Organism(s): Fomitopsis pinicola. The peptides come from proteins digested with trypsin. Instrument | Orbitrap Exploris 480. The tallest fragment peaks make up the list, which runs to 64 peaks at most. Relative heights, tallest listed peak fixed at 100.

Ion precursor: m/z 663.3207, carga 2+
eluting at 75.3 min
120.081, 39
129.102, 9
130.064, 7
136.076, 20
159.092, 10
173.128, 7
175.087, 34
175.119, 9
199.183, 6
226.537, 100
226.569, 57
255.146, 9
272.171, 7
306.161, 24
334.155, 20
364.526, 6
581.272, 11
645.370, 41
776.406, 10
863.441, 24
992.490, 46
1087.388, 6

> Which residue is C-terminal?
R = arginine.

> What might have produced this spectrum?
FWESMPIYPR (confidence 99%)

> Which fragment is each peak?
imm F at 120.08, imm Y at 136.08, imm W at 159.09, y1 at 175.12, y2-17 at 255.15, y2 at 272.17, a2 at 306.16, b2 at 334.16, y9-17^2+ at 581.27, y5 at 645.37, y6 at 776.41, y7 at 863.44, y8 at 992.49

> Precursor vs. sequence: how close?
The computed m/z is 663.3210; the error is therefore -0.4 ppm.